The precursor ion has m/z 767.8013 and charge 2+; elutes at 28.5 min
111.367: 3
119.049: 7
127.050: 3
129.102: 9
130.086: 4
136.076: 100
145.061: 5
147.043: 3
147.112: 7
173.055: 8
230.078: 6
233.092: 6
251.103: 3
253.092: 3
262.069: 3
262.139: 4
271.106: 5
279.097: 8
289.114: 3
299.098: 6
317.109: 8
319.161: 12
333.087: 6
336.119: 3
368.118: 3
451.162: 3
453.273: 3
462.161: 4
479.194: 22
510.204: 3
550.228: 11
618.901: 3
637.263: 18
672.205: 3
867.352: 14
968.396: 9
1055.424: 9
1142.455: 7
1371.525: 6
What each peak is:
mz,ion
147.11,y1
262.14,y2
319.16,y3
479.19,y4
550.23,y5
637.26,y6
867.35,y8
968.40,y9
1055.42,y10
1142.46,y11
1371.53,y14
279.10,b2
336.12,b3
129.10,y1-H2O
130.09,y1-NH3
262.07,b2-NH3
462.16,b5-H2O
251.10,a2
127.05,internal-GS-H2O
145.06,internal-GS
173.06,internal-N(deam)G
230.08,internal-N(deam)GG
289.11,internal-GGSS
317.11,internal-N(deam)GGS
333.09,internal-C(cam)GD
136.08,immonium Y
Rank 1: YN(deam)GGSSTTESAC(cam)GDK
Conf.: 0.99
Modifications: deamidation on N2 and carbamidomethylation on C12
Calculated mass: 1533.5889 Da
Precursor mass error: -0.6 ppm
Backbone bonds with an ion: 13 of 14
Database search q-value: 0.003
Protein match: EP1-like glycoprotein 3 (At1g78850, Q9ZVA4)
Position in protein: 376-390
Species: Arabidopsis thaliana
Order taken from the database: T8-E9

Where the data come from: This one is from Arabidopsis thaliana. Digestion of the proteins employed trypsin. Instrument and fragmentation method: Q Exactive Plus, HCD.